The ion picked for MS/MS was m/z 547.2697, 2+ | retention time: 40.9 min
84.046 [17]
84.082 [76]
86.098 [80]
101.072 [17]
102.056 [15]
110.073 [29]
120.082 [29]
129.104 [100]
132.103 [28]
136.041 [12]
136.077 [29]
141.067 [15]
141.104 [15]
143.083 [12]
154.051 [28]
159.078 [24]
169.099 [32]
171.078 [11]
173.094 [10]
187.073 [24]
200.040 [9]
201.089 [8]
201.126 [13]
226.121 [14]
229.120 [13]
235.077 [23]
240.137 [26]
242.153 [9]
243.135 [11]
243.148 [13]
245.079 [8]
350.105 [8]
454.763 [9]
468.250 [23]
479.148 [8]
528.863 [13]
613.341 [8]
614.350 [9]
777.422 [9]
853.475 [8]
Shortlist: {"SM(ox)DEINKQL": 0.99}
Elemental formula: C44H76N12O18S; Intensity explained: 36%; Bonds covered: 4 of 8; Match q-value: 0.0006; Organism: Homo sapiens
Peak labels:
- 84.046: E-H2O immonium
- 84.082: K-NH3 immonium
- 86.098: L/I immonium
- 101.072: Q immonium
- 102.056: E immonium
- 132.103: y1
- 171.078: b2-CH4SO
- 235.077: b2
- 242.153: y2-H2O
- 243.135: y2-NH3
- 350.105: b3
- 479.148: b4

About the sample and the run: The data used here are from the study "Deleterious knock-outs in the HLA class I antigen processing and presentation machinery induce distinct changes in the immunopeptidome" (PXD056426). The origin of the sample is Homo sapiens. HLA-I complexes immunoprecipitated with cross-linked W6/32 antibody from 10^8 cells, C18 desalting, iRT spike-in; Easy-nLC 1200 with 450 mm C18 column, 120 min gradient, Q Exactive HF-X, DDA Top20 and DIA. A protease was not used on the sample before the peptides were measured. Fragmentation was done with HCD.